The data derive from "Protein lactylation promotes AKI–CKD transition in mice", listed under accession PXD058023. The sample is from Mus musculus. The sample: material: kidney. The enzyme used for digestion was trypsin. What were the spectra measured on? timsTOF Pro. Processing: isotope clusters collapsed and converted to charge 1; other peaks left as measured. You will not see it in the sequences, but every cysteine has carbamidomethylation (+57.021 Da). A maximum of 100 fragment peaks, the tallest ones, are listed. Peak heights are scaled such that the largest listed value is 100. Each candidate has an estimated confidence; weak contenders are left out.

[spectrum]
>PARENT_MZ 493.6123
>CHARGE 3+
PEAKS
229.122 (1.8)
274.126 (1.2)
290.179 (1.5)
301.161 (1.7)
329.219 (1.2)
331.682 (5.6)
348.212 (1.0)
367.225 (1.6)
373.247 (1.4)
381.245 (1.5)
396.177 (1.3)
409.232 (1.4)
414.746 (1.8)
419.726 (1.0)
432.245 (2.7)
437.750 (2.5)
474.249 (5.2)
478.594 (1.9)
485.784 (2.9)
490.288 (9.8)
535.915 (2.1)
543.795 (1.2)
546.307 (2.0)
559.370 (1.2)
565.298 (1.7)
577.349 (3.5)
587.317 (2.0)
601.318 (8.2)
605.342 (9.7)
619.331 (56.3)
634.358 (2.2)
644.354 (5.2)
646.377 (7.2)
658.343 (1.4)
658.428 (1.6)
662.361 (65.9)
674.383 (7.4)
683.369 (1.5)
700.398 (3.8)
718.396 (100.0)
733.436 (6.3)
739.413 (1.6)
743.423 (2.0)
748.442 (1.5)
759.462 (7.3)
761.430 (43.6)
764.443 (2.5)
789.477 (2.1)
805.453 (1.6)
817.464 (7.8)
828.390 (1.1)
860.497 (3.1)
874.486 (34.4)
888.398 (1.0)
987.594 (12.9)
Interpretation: HPGLSIGVVEK(+86.04)EK (tentative)
Fragment assignments:
* 274.126 = b3-H2O
* 301.161 = y4-H2O 2+
* 331.682 = b7 2+
* 409.232 = y6 2+
* 437.750 = y7 2+
* 474.249 = b5-H2O
* 485.784 = y8-NH3 2+
* 490.288 = y3
* 601.318 = y4-H2O
* 605.342 = b6
* 619.331 = y4
* 644.354 = b7-H2O
* 658.343 = b12-NH3 2+
* 662.361 = b7
* 700.398 = y5-H2O
* 718.396 = y5
* 733.436 = a8
* 743.423 = b8-H2O
* 761.430 = b8
* 817.464 = y6
* 860.497 = b9
* 874.486 = y7